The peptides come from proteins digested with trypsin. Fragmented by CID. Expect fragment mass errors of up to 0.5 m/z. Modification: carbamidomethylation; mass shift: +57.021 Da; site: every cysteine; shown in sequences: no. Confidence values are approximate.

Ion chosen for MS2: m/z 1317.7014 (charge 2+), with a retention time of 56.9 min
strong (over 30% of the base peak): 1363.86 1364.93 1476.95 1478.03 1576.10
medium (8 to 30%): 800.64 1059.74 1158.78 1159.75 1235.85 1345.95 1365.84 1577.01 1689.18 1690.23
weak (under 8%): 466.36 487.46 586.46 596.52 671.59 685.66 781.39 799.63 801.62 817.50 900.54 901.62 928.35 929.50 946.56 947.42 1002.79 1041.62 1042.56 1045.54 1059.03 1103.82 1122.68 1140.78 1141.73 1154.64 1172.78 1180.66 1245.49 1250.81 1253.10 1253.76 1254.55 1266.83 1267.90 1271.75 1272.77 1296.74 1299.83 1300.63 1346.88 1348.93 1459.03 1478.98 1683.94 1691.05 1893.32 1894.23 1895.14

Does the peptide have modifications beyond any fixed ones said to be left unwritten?
None.

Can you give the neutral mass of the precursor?
In daltons, 2633.388, from (m/z − 1.00728) × 2.

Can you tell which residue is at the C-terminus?
Lysine (K).

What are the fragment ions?
y4+ 487.46; y5+ 586.46; y6+ 685.66; y7+ 800.64; y9+ 1002.79; y10+ 1103.82; y11+ 1266.83; y12+ 1363.86; y13+ 1476.95; y14+ 1576.10; y15+ 1689.18; y17+ 1893.32; b7+ 799.63; b8+ 946.56; b9+ 1059.74; b10+ 1158.78; b11+ 1271.75; y12-H2O+ 1345.95; y13-H2O+ 1459.03; b4-H2O+ 466.36; b5-NH3+ 596.52; b9-H2O+ 1041.62; b10-H2O+ 1140.78; b11-H2O+ 1253.76; b22-H2O++ 1235.85; y7+ M+1 801.62; b10+ M+1 1159.75; y11+ M+1 1267.90; b11+ M+1 1272.77; y12+ M+1 1364.93; y13+ M+1 1478.03; y14+ M+1 1577.01; y15+ M+1 1690.23; y17+ M+1 1894.23

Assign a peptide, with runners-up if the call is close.
EQLLEEGFIVLPYTSDDVVLARK
Est. probability: 99%
Runners-up: nothing close

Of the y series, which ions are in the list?
y4, y5, y6, y7, y9, y10, y11, y12, y13, y14, y15 and y17.

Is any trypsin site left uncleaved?
1, namely after R22.